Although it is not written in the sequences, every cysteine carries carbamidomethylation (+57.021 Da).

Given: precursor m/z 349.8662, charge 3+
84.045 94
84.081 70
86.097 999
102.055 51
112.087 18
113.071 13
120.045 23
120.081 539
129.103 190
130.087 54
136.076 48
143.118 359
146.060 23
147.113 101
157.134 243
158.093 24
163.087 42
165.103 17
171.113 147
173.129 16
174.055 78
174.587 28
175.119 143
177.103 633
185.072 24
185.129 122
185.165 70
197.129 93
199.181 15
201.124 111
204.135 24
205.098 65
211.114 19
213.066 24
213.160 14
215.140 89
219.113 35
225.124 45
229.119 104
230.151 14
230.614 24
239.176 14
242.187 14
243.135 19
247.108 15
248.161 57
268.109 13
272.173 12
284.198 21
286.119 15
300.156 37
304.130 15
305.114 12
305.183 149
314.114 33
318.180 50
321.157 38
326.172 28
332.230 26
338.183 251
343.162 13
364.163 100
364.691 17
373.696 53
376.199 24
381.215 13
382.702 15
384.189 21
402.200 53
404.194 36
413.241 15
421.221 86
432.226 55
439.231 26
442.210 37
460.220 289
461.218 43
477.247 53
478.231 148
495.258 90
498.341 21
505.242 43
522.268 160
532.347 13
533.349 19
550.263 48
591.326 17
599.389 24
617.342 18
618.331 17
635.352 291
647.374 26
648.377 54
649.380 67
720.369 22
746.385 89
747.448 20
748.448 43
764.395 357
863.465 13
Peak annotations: 147.113 y1, 635.352 y5, 318.180 y5 2+, 764.395 y6, 382.702 y6 2+, 171.113 b1, 284.198 b2, 413.241 b3, 129.103 y1-H2O, 130.087 y1-NH3, 618.331 y5-NH3, 746.385 y6-H2O, 373.696 y6-H2O 2+, 143.118 a1, 84.045 immonium E-H2O, 84.081 immonium K-NH3, 86.097 immonium L/I, 102.055 immonium E, 120.081 immonium F
Call: (ac)-KLEFNINK 0.90
Chemical formula: C48H78N12O14
Precursor mass error: +0.7 ppm
Backbone bonds with an ion: 4 of 7
Precursor neutral mass: 1046.577 Da

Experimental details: Sample source (organism): Borreliella burgdorferi. Experimental condition: run type: fraction series; strain: B31-5A4; extract: total proteome, high pH reversed-phase fractionation; fraction: fraction 10.